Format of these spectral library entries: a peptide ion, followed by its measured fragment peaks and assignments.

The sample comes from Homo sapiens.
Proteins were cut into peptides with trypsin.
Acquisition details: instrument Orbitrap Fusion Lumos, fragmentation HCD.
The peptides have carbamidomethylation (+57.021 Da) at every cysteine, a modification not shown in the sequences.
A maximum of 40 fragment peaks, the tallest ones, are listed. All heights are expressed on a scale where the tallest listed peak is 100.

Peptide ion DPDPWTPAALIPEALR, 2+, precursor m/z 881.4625
<pre>
mz=110.07 rel=6
mz=120.08 rel=13
mz=129.10 rel=8
mz=136.08 rel=8
mz=157.10 rel=11
mz=175.12 rel=5 assignment=y1
mz=183.15 rel=26
mz=185.09 rel=6 assignment=a2
mz=197.13 rel=6
mz=200.10 rel=8
mz=211.14 rel=36
mz=213.09 rel=11 assignment=b2
mz=284.14 rel=15
mz=324.23 rel=22 assignment=int. LIP
mz=328.12 rel=9 assignment=b3
mz=341.19 rel=8
mz=353.22 rel=6 assignment=int. PAAL
mz=385.19 rel=14 assignment=int. PWT
mz=423.30 rel=9
mz=425.17 rel=6 assignment=b4
mz=456.22 rel=15
mz=500.22 rel=8 assignment=int. DPWT
mz=555.29 rel=12
mz=583.25 rel=5
mz=585.34 rel=18 assignment=y5
mz=698.42 rel=6 assignment=y6
mz=712.30 rel=11 assignment=b6
mz=727.34 rel=14
mz=811.50 rel=8 assignment=y7
mz=842.37 rel=13
mz=955.46 rel=10
mz=1050.63 rel=100 assignment=y10
mz=1066.48 rel=12
mz=1084.49 rel=22
mz=1151.68 rel=18 assignment=y11
mz=1183.56 rel=19
mz=1296.64 rel=14
mz=1337.78 rel=6 assignment=y12
mz=1434.83 rel=7 assignment=y13
mz=1506.77 rel=13
</pre>
Assignment confidence: 99%

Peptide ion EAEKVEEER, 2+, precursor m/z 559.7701
<pre>
mz=110.07 rel=31
mz=117.10 rel=32
mz=129.10 rel=50
mz=130.09 rel=33
mz=133.04 rel=29
mz=147.11 rel=61
mz=155.08 rel=52
mz=173.09 rel=73 assignment=a2
mz=178.06 rel=18
mz=183.08 rel=52 assignment=b2-H2O
mz=186.12 rel=62
mz=197.13 rel=24
mz=201.09 rel=54 assignment=b2
mz=201.12 rel=17
mz=214.12 rel=17
mz=215.14 rel=18
mz=246.18 rel=46
mz=260.11 rel=47
mz=289.10 rel=37
mz=303.21 rel=18
mz=304.16 rel=27 assignment=y2
mz=312.12 rel=20 assignment=b3-H2O
mz=330.13 rel=23 assignment=b3
mz=358.12 rel=27
mz=376.13 rel=21
mz=388.16 rel=18
mz=395.21 rel=21 assignment=y6++
mz=432.26 rel=80
mz=450.72 rel=26 assignment=y7-H2O++
mz=457.18 rel=22
mz=471.20 rel=18
mz=475.19 rel=30
mz=547.28 rel=50
mz=588.28 rel=23
mz=658.32 rel=25
mz=661.31 rel=21 assignment=y5
mz=676.33 rel=100
mz=789.41 rel=79 assignment=y6
mz=830.46 rel=18
mz=918.45 rel=45 assignment=y7
</pre>
Assignment confidence: 99%